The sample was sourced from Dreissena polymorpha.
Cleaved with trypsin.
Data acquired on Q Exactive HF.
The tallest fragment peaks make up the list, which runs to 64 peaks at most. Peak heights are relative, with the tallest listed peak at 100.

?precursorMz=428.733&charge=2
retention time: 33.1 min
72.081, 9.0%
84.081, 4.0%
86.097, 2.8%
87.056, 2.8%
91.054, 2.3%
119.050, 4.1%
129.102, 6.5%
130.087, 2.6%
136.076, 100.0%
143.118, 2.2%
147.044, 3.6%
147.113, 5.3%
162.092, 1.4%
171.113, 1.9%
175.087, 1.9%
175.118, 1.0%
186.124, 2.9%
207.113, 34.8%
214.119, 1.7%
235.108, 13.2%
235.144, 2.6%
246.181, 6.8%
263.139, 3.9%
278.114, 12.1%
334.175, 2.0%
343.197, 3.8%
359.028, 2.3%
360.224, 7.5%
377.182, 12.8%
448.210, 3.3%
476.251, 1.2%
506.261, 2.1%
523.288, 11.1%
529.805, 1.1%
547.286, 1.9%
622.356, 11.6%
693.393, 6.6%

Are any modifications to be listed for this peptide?
No, none to report.

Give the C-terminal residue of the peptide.
Lysine, symbol K.

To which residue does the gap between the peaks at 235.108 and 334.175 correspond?
The spacing of 99.067 matches valine (V), whose residue mass is 99.068.

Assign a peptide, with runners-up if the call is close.
YAVYNVK, 99%

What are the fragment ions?
136.076 [Y immonium], 207.113 [a2+], 235.108 [b2+], 377.182 [int VYN], 278.114 [int YN], 622.356 [y5+], 523.288 [y4+], 72.081 [V immonium], 360.224 [y3+], 246.181 [y2+], 693.393 [y6+], 129.102 [y1-H2O+], 147.113 [y1+], 84.081 [K-NH3 immonium], 263.139 [int VY], 343.197 [y3-NH3+], 186.124 [int NV-CO], 87.056 [N immonium], 235.144 [int VY-CO], 130.087 [y1-NH3+], 143.118 [int AV-CO], 506.261 [y4-NH3+], 334.175 [b3+], 171.113 [int AV], 214.119 [int NV], 476.251 [int VYNV]